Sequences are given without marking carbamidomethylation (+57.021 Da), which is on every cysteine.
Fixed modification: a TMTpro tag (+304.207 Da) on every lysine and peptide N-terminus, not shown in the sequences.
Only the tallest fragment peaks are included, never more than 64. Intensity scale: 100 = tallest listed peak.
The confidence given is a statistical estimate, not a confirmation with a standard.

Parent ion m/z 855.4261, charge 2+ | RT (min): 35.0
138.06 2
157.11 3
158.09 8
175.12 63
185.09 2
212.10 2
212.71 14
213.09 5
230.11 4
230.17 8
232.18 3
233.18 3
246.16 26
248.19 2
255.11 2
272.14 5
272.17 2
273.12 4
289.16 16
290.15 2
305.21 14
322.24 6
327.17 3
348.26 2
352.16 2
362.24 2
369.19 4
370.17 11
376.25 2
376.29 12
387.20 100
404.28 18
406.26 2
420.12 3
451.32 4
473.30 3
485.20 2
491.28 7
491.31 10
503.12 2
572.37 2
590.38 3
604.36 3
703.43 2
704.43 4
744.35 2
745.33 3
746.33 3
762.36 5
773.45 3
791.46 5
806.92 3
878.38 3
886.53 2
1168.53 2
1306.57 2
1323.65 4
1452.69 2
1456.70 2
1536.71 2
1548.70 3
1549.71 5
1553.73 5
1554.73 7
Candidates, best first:
1) VSVNSLCSGDPDR: very high, 99%
Modifications: only the fixed ones
Calculated monoisotopic mass: 1708.8375 Da
Bonds covered: 8 of 12
Precursor neutral mass: 1708.838 Da
Matched peaks:
138.06 2 unknown
157.11 3 y1-H2O
158.09 8 y1-NH3
175.12 63 y1
185.09 2 internal DP-CO
212.10 2 unknown
212.71 14 unknown
213.09 5 internal DP
230.11 4 unknown
230.17 8 unknown
232.18 3 unknown
233.18 3 unknown
246.16 26 unknown
248.19 2 unknown
255.11 2 unknown
272.14 5 y2-H2O
272.17 2 unknown
273.12 4 y2-NH3
289.16 16 unknown
290.15 2 y2
305.21 14 tag ion
322.24 6 unknown
327.17 3 unknown
348.26 2 unknown
352.16 2 unknown
362.24 2 unknown
369.19 4 y3-H2O
370.17 11 y3-NH3
376.25 2 unknown
376.29 12 a1
387.20 100 y3
404.28 18 b1
406.26 2 unknown
420.12 3 internal CSGD
451.32 4 unknown
473.30 3 b2-H2O
485.20 2 y4-NH3
491.28 7 unknown
491.31 10 b2
503.12 2 unknown
572.37 2 b3-H2O
590.38 3 b3
604.36 3 unknown
703.43 2 unknown
704.43 4 b4
744.35 2 unknown
745.33 3 unknown
746.33 3 unknown
762.36 5 unknown
773.45 3 b5-H2O
791.46 5 b5
806.92 3 unknown
878.38 3 unknown
886.53 2 b6-H2O
1168.53 2 unknown
1306.57 2 y12
1323.65 4 b10
1452.69 2 unknown
1456.70 2 unknown
1536.71 2 unknown
1548.70 3 unknown
1549.71 5 unknown
1553.73 5 unknown
1554.73 7 unknown

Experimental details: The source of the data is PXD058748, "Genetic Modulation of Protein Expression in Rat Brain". Material from Rattus norvegicus was analysed. Recorded for this sample: material: whole brain. Proteins were digested with trypsin. Instrument used: Orbitrap Fusion. Fragmentation used: HCD.